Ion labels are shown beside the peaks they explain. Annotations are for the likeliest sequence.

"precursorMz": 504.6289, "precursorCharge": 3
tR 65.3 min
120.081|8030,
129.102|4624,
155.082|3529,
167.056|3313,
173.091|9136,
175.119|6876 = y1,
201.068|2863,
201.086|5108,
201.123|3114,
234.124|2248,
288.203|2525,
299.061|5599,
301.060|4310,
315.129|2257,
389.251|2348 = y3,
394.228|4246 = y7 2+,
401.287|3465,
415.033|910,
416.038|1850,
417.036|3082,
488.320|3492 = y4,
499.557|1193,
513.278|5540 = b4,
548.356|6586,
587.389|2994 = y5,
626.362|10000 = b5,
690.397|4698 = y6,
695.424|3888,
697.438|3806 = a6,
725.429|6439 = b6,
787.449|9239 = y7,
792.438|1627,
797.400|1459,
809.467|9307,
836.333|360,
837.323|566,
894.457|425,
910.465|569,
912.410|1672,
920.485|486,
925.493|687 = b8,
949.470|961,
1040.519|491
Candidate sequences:
#1 NRLELVPCVVLTR (prob. 99%)
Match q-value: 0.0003 | Organism: Mus musculus | Residues the ladder does not order: N1-E4, L11-T12
Further peaks fit a co-eluting peptide: AENFFILR, charge 2, m/z 505.28; its peaks: b2 201.09, y2 288.20, b3 315.13, y3 401.29, y4 548.36, y5 695.42, y6 809.47

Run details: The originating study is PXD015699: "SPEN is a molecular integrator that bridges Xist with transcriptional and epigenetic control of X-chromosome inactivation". The analysed material came from Mus musculus. Conditions of this sample: material: nuclear extract; extract: GFP-trap immunoprecipitate. Proteins were proteolysed with trypsin. Instrument and fragmentation method: Q Exactive HF-X, HCD.